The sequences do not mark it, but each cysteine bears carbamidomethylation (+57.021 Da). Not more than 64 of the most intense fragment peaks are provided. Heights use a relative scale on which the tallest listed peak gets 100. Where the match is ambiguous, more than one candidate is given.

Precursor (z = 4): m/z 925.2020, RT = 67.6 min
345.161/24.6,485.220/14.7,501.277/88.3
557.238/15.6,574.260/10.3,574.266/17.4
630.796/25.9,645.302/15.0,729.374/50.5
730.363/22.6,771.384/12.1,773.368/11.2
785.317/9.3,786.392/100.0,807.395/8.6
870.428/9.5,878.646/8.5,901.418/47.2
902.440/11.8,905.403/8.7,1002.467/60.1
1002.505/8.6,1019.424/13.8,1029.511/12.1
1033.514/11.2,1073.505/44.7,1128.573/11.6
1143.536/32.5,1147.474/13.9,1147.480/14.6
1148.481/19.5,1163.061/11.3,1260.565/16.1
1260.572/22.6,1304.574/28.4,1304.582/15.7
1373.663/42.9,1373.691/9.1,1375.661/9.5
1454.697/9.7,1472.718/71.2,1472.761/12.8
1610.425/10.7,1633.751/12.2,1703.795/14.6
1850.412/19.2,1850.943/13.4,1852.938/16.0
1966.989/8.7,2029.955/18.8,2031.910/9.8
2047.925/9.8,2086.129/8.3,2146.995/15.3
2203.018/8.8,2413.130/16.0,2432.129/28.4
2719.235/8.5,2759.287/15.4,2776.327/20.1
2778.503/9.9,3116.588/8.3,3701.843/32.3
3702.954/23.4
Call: NMVTGAAQMDGAILVCAATDGPMPQTREHILLCR 0.90
Mods: only the fixed ones; Matched intensity: 27%; Bond coverage: 12 of 33; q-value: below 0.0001; From protein: Elongation factor Tu (tuf, A0A3M7TJ53); Precursor neutral mass: 3696.779 Da; Stretches of unproven order: N1-V3, T4-A6, M9-D10, G11-A12, A18-G21, P22-R34
Fragment annotation:
345.161/24.6 b3,485.220/14.7 b5-H2O,501.277/88.3 unknown
557.238/15.6 b6-NH3,574.260/10.3 unknown,574.266/17.4 b6
630.796/25.9 unknown,645.302/15.0 b7,729.374/50.5 unknown
730.363/22.6 unknown,771.384/12.1 unknown,773.368/11.2 b8
785.317/9.3 unknown,786.392/100.0 unknown,807.395/8.6 unknown
870.428/9.5 unknown,878.646/8.5 unknown,901.418/47.2 unknown
902.440/11.8 unknown,905.403/8.7 unknown,1002.467/60.1 unknown
1002.505/8.6 unknown,1019.424/13.8 b10,1029.511/12.1 unknown
1033.514/11.2 y18++,1073.505/44.7 unknown,1128.573/11.6 unknown
1143.536/32.5 unknown,1147.474/13.9 unknown,1147.480/14.6 b12
1148.481/19.5 b12 isotope,1163.061/11.3 y20++,1260.565/16.1 unknown
1260.572/22.6 b13,1304.574/28.4 unknown,1304.582/15.7 unknown
1373.663/42.9 b14,1373.691/9.1 unknown,1375.661/9.5 unknown
1454.697/9.7 b15-H2O,1472.718/71.2 b15,1472.761/12.8 unknown
1610.425/10.7 unknown,1633.751/12.2 unknown,1703.795/14.6 b17
1850.412/19.2 unknown,1850.943/13.4 unknown,1852.938/16.0 unknown
1966.989/8.7 unknown,2029.955/18.8 unknown,2031.910/9.8 unknown
2047.925/9.8 b21,2086.129/8.3 unknown,2146.995/15.3 unknown
2203.018/8.8 unknown,2413.130/16.0 unknown,2432.129/28.4 unknown
2719.235/8.5 unknown,2759.287/15.4 unknown,2776.327/20.1 y25-H2O
2778.503/9.9 unknown,3116.588/8.3 unknown,3701.843/32.3 unknown
3702.954/23.4 unknown

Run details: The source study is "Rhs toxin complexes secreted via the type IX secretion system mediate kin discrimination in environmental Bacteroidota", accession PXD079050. Derived from Chryseobacterium nematophagum. The sample: material: culture supernatant (secreted proteins); time: overnight culture; extract: TCA precipitation. Proteins were cut into peptides with trypsin. The spectra were recorded on timsTOF HT.